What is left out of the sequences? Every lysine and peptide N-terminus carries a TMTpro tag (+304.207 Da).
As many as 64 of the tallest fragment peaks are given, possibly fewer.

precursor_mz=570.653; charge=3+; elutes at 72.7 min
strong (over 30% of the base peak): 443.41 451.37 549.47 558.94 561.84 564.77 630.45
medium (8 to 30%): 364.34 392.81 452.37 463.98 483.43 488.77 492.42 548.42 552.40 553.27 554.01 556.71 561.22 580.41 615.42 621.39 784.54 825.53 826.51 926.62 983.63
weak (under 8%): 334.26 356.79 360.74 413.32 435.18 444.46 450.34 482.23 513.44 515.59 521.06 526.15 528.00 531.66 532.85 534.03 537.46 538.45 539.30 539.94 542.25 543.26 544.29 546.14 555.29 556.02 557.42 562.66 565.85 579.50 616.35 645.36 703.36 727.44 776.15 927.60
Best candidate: FYPLTGM[Oxidation]EK - confident, 99%
Modified residues: oxidation on M7 | Chemical formula: C67[13C]14H126N12[15N]4O21S | Calculated mass: 1708.9355 Da | Share of listed intensity explained: 51% | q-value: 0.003 | Protein: Arginine kinase 1 (Argk1, P48610) | Measured neutral mass: 1708.937 Da
Peak identities: 364.34 is y3^2+, 392.81 is y4^2+, 413.32 is b4^2+, 443.41 is y5^2+, 451.37 is y1, 463.98 is b5^2+, 483.43 is b6-H2O^2+, 492.42 is b6^2+, 548.42 is y7^2+, 564.77 is prec-H2O^3+, 580.41 is y2, 615.42 is b2, 616.35 is b2 iso1, 727.44 is y3, 784.54 is y4, 825.53 is b4, 826.51 is b4 iso1, 926.62 is b5, 927.60 is b5 iso1, 983.63 is b6

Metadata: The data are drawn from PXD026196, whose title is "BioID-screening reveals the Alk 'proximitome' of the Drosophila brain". The sample was prepared from Drosophila melanogaster. The study maps proteins in proximity to the receptor tyrosine kinase Alk in the Drosophila larval brain by in vivo proximity labelling with BirA*, TurboID and miniTurbo fused to endogenous Alk via CRISPR/Cas9 knock-in. Biotinylated proteins were enriched on streptavidin and quantified by multiplexed TMTpro LC-MS/MS against control brains. Proteins were digested with trypsin. Acquisition: CID on Orbitrap Fusion Lumos. MS2 resolution: low (0.5 m/z tolerance).